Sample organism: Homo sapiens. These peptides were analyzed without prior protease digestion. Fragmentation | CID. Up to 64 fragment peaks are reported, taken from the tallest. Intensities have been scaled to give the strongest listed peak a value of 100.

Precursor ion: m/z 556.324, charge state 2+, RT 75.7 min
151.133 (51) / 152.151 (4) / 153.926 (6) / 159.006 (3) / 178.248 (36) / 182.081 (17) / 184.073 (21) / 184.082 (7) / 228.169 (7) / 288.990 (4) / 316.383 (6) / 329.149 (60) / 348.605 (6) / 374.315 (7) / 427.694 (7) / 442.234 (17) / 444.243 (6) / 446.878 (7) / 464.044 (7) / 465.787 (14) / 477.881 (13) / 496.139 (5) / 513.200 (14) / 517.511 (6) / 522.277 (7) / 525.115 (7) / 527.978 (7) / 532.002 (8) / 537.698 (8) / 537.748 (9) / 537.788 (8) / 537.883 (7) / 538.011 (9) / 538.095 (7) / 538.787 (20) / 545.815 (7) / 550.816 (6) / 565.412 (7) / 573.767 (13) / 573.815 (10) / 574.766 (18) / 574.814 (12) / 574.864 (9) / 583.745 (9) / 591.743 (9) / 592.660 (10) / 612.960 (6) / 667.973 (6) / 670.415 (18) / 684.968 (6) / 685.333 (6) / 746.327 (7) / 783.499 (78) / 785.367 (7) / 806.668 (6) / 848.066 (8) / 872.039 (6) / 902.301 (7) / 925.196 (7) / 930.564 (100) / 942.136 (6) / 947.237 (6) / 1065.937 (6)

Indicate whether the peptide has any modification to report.
No modification to report.

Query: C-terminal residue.
Y, tyrosine.

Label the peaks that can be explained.
y1 = 182.081, y2 = 329.149, y3 = 442.234, b4 = 444.243, b6 = 670.415, b7 = 783.499, b8 = 930.564, b8 2+ = 465.787

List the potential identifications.
KLDSLLLFY
How sure: 85%
Alternatives: KDLVTILFY, probability 5%
More than one sequence is compatible with the scan.

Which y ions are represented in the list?
y1, y2 and y3.

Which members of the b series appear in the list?
b4, b6, b7 and b8.